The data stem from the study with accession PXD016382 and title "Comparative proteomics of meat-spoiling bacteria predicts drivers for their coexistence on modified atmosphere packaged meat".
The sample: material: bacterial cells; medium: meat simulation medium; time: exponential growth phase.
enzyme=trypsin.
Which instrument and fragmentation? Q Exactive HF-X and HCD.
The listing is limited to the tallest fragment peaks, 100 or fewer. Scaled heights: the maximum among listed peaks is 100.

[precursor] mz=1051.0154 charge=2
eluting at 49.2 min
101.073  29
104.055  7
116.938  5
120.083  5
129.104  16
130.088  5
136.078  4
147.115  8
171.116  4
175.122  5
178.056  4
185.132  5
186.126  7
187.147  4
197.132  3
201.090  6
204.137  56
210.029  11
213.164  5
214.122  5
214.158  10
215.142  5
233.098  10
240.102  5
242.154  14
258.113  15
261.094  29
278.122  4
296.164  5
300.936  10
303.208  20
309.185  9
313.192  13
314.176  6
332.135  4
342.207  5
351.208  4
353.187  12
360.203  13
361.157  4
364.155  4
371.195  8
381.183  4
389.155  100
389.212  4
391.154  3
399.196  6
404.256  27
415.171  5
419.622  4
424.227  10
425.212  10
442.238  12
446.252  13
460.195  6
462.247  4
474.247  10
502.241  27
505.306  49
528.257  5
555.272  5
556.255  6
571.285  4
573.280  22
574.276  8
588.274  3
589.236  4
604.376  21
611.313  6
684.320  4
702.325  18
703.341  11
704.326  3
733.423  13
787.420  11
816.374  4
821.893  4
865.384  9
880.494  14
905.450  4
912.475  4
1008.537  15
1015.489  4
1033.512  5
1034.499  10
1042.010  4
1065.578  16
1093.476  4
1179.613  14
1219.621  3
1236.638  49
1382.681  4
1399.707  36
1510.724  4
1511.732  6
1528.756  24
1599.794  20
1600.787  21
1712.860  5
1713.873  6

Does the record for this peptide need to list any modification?
No, none.

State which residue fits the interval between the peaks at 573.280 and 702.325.
Here the gap is 129.045, a match for glutamate (E) with its residue mass of 129.043.

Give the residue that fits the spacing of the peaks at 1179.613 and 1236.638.
The step is 57.025; glycine (G) has residue mass 57.021 and matches it.

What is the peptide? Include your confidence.
MEQLAEYGNGQFEVTTVGK
ID confidence: 99%

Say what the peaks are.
{"101.07": "imm. Q", "104.06": "imm. M", "120.08": "imm. F", "129.10": "y1-H2O", "130.09": "y1-NH3", "136.08": "imm. Y", "147.12": "y1", "185.13": "internal-LA", "186.13": "y2-H2O", "201.09": "internal-AE", "204.14": "y2", "214.16": "internal-QL-CO", "233.10": "a2", "240.10": "internal-EQ-H2O", "242.15": "internal-QL", "258.11": "internal-EQ", "261.09": "b2", "296.16": "internal-LAE-H2O", "303.21": "y3", "313.19": "internal-QLA", "314.18": "internal-LAE", "361.16": "a3", "364.16": "internal-AEY", "389.16": "b3", "404.26": "y4", "442.24": "internal-EQLA", "474.25": "a4", "502.24": "b4", "505.31": "y5", "555.27": "b5-H2O", "556.26": "b5-NH3", "573.28": "b5", "604.38": "y6", "684.32": "b6-H2O", "702.33": "b6", "733.42": "y7", "865.38": "b7", "880.49": "y8", "1042.01": "prec-H2O²⁺", "1065.58": "y10", "1093.48": "b10", "1179.61": "y11", "1219.62": "y12-NH3", "1236.64": "y12", "1382.68": "y13-NH3", "1399.71": "y13", "1510.72": "y14-H2O", "1511.73": "y14-NH3", "1528.76": "y14", "1599.79": "y15", "1600.79": "y15 13C", "1712.86": "y16", "1713.87": "y16 13C"}

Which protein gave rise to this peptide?
Riboflavin biosynthesis protein (CNY62_12475, A0A1D2KQZ9, Brochothrix thermosphacta), residues 139 to 157 (other genes whose proteins hold it: 1).

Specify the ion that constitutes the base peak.
m/z 389.155 is b3: the first 3 residues (MEQ), charge 1+.

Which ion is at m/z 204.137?
m/z 204.137 is identified as y2, representing the last 2 residues (GK), charge 1+.